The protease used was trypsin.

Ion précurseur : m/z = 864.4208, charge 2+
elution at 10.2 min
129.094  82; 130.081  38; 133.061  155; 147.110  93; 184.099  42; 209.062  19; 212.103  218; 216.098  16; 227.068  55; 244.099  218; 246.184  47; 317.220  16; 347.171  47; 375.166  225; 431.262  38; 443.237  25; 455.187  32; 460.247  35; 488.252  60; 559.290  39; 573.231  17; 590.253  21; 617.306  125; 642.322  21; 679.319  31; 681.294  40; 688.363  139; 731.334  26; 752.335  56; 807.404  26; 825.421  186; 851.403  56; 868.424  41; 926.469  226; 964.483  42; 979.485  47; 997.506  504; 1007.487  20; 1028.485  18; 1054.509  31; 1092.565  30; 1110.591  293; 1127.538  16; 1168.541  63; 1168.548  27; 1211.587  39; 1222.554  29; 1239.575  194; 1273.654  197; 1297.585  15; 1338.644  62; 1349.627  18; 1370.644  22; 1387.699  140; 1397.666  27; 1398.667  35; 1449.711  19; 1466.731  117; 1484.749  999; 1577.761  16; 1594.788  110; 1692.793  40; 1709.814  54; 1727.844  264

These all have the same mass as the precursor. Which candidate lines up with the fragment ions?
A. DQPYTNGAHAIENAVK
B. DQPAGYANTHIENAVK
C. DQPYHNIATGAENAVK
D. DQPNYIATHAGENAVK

Option D. Per candidate, the matched b and y ions number 8 for A, 8 for B, 9 for C and 15 for D.

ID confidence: 99%
Peak annotations: {"246.18": "y2", "317.22": "y3", "431.26": "y4", "688.36": "y7", "825.42": "y8", "926.47": "y9", "997.51": "y10", "1110.59": "y11", "1273.65": "y12", "1387.70": "y13", "1484.75": "y14", "455.19": "b4", "731.33": "b6", "1168.54": "b11", "1297.59": "b12", "807.40": "y8-H2O", "1466.73": "y14-H2O", "1594.79": "y15-H2O", "227.07": "b2-NH3", "216.10": "a2", "1727.84": "precursor", "212.10": "internal-PN", "375.17": "internal-PNY", "488.25": "internal-PNYI", "559.29": "internal-PNYIA"}